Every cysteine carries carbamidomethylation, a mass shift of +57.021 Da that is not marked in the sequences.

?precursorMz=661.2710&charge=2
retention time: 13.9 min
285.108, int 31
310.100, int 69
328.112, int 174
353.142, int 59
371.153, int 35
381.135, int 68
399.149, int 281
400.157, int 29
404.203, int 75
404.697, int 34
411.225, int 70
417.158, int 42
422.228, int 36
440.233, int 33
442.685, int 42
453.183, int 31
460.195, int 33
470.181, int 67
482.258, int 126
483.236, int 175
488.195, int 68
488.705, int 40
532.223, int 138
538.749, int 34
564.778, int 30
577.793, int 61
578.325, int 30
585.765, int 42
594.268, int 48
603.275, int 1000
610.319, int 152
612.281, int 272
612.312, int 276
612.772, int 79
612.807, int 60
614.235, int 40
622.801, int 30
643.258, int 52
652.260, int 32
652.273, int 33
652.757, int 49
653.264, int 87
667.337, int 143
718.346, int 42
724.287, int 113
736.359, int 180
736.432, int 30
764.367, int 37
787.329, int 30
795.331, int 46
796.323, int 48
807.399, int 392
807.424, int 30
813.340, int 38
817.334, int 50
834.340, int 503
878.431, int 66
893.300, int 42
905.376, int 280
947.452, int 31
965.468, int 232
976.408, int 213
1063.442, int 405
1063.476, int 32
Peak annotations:
y3 +YTK	411.225
y4 +A	482.258
y6 +GA	610.319
y7 +G	667.337
y8 +S(ph)	834.340
y9 +A	905.376
y9^2	453.183
y10 +A	976.408
y10^2	488.705
y11 +S	1063.442
y11^2	532.223
b4	417.158
b5 +A	488.195
y8-H3PO4	736.359
y9-H3PO4	807.399
y9-H3PO4^2	404.203
y10-H3PO4	878.431
y11-H3PO4	965.468
y11-H3PO4^2	483.236
b3-H2O	328.112
b4-H2O	399.149
b5-H2O	470.181
b7-H3PO4	614.235
b10-H3PO4	813.340
b10-H2O	893.300
prec-H3PO4^2	612.281
prec-H2O^2	652.260
prec-NH3^2	652.757
Sequence: EESAAS(ph)GGAAYTK
How sure: confident, 99%
Close rivals: none close
Modifications: phosphorylation on S6 | Mass error: +3.0 ppm | Matched intensity: 61% | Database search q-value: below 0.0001 | Species: Homo sapiens | Precursor neutral mass: 1320.527 Da | Order not shown by the fragments: G8-A9, Y11-K13

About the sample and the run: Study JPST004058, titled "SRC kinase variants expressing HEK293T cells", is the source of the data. Species of origin: Homo sapiens. Conditions of this sample: strain: HEK293T; material: cell lysate; extract: TiO2 phosphopeptide enrichment. Proteins were digested with trypsin.